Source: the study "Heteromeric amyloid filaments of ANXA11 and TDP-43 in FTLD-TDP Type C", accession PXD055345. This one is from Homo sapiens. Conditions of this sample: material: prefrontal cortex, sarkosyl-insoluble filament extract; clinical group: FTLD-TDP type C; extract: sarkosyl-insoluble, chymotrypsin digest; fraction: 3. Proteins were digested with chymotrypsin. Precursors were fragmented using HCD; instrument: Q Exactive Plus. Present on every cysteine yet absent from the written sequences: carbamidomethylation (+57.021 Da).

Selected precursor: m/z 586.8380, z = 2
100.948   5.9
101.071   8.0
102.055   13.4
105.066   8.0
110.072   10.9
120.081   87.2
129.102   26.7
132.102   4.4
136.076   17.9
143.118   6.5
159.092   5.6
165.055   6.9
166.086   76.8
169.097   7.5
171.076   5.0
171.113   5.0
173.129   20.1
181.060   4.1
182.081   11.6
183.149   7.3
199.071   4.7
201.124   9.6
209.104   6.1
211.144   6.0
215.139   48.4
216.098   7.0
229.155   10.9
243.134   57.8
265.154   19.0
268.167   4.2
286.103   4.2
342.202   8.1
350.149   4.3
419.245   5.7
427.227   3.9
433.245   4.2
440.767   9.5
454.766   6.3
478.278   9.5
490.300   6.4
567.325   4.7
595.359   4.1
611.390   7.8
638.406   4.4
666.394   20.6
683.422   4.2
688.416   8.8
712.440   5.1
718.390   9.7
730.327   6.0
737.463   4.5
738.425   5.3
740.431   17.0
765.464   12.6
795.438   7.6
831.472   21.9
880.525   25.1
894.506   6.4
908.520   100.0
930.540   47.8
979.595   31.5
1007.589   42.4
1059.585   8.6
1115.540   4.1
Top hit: LEVLREPAVF (confidence 0.99)
Monoisotopic mass: 1171.6601 Da
Backbone bonds with an ion: 9 of 9
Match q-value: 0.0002
Measured neutral mass: 1171.661 Da
Explained peaks: 166.086 is y1+ | 265.154 is y2+ | 433.245 is y4+ | 718.390 is y6+ | 831.472 is y7+ | 930.540 is y8+ | 1059.585 is y9+ | 243.134 is b2+ | 342.202 is b3+ | 611.390 is b5+ | 740.431 is b6+ | 419.245 is b7++ | 908.520 is b8+ | 454.766 is b8++ | 1007.589 is b9+ | 215.139 is a2+ | 712.440 is a6+ | 880.525 is a8+ | 979.595 is a9+ | 143.118 is AV-CO internal | 169.097 is PA internal | 171.113 is AV internal | 268.167 is PAV internal | 102.055 is immonium E | 120.081 is immonium F